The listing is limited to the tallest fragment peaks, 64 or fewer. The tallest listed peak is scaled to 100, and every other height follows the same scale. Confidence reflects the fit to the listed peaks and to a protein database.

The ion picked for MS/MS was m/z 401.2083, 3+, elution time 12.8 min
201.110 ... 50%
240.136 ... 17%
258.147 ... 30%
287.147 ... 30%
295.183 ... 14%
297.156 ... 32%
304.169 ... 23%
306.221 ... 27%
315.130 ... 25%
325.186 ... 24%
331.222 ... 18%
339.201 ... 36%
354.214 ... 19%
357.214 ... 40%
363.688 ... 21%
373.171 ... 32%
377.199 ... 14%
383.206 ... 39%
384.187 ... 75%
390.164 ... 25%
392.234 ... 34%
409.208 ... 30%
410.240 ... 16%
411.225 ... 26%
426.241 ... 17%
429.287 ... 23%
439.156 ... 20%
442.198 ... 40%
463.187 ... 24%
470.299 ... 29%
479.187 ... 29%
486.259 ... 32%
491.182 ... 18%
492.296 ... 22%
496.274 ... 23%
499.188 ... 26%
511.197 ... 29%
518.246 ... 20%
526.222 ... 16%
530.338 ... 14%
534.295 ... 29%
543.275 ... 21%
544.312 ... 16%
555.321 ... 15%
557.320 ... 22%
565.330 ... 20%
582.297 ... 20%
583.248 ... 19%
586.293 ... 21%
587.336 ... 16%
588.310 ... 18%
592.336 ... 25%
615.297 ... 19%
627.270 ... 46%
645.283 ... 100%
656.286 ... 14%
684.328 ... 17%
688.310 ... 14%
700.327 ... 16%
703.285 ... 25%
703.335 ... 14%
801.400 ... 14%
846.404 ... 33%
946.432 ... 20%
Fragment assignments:
645.283 y5
384.187 y3-NH3
201.110 y3++
627.270 y5-H2O
357.214 b3
383.206 y3-H2O
339.201 b3-H2O
557.320 b5
426.241 b4-H2O
801.400 b7
Best match: VKESLEDPER
Assignment confidence: fairly high, 90%
Modified residues: none; Elemental formula: C50H84N14O20; Error: +3.7 ppm; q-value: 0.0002; Species: Brucella abortus; Neutral mass: 1200.603 Da; Residues whose order the peaks leave open: V1-E3, S4-L5, E6-D7, P8-R10

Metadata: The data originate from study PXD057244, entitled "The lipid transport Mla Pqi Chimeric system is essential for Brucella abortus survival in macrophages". The material is from Brucella abortus. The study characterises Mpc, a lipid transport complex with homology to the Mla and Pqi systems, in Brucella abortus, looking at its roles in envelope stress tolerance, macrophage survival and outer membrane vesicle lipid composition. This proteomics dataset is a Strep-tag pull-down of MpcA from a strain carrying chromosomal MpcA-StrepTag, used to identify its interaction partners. The sample: material: cell lysate; extract: Strep-tag affinity pull-down of MpcA (MagStrep XT beads). Proteolytic enzyme: trypsin. Mass spectrometer: timsTOF Pro.